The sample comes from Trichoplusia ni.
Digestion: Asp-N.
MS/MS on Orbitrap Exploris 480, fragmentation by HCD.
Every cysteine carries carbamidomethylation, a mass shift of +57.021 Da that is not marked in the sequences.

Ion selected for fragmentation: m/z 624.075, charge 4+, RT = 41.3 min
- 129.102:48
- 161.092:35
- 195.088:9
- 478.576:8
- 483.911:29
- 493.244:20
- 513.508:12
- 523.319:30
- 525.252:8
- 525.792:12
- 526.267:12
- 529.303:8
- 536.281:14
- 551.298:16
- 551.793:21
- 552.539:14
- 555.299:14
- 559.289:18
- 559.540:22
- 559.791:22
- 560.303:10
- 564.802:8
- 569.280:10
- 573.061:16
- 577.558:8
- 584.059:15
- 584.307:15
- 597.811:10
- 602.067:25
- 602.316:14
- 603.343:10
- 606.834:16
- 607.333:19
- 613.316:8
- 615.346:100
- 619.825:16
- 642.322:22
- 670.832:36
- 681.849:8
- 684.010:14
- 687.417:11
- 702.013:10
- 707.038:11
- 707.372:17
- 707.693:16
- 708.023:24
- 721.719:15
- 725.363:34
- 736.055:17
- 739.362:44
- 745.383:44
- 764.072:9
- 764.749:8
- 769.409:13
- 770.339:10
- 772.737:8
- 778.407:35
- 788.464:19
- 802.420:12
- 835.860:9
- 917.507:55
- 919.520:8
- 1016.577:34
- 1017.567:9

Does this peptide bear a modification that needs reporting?
Yes. Reportable: deamidation on N11.

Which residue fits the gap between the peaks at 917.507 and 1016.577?
The difference is 99.070, which corresponds to valine (V), residue mass 99.068.

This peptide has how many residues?
23 residues.

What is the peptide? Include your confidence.
  DSKNKRLDNPN[Deamidated]GHVETSRAIVAA [90%]

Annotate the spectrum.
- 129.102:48 none
- 161.092:35 y2
- 195.088:9 none
- 478.576:8 none
- 483.911:29 none
- 493.244:20 b13^3
- 513.508:12 none
- 523.319:30 none
- 525.252:8 none
- 525.792:12 none
- 526.267:12 b14^3
- 529.303:8 none
- 536.281:14 b9^2
- 551.298:16 none
- 551.793:21 none
- 552.539:14 none
- 555.299:14 none
- 559.289:18 none
- 559.540:22 none
- 559.791:22 none
- 560.303:10 none
- 564.802:8 none
- 569.280:10 b15^3
- 573.061:16 none
- 577.558:8 none
- 584.059:15 none
- 584.307:15 none
- 597.811:10 none
- 602.067:25 none
- 602.316:14 none
- 603.343:10 none
- 606.834:16 none
- 607.333:19 none
- 613.316:8 none
- 615.346:100 none
- 619.825:16 precursor-NH3^4
- 642.322:22 b11^2
- 670.832:36 b12^2
- 681.849:8 none
- 684.010:14 b18^3
- 687.417:11 y7
- 702.013:10 none
- 707.038:11 none
- 707.372:17 none
- 707.693:16 b19^3
- 708.023:24 b19^3 isotope
- 721.719:15 y20^3
- 725.363:34 none
- 736.055:17 none
- 739.362:44 b13^2
- 745.383:44 b20^3
- 764.072:9 none
- 764.749:8 none
- 769.409:13 none
- 770.339:10 none
- 772.737:8 none
- 778.407:35 b21^3
- 788.464:19 y8
- 802.420:12 none
- 835.860:9 none
- 917.507:55 y9
- 919.520:8 none
- 1016.577:34 y10
- 1017.567:9 none